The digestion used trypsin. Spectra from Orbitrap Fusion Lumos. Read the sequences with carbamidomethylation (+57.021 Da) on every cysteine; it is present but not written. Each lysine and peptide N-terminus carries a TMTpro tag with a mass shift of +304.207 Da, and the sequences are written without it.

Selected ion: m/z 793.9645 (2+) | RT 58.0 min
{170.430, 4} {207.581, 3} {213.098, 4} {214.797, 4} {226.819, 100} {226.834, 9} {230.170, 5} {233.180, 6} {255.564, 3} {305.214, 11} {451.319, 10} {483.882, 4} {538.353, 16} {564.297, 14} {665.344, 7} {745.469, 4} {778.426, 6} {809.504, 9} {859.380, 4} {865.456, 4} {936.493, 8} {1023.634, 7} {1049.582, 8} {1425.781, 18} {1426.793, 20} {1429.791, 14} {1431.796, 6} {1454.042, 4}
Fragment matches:
y1 451.319
y2 538.353
y5 809.504
y7 1023.634
b3 564.297
b4 665.344
b5 778.426
b6 865.456
b7 936.493
b8 1049.582
tag ion 305.214
Top candidate: SGDTLSAISK
Match confidence: firm, 99%
Mods: only the fixed ones
Elemental formula: C56[13C]14H121N13[15N]4O23
Monoisotopic mass: 1585.9172 Da
Intensity explained: 32%
Bonds covered: 7 of 9
Observed mass: 1585.914 Da
Order not shown by the fragments: S1-D3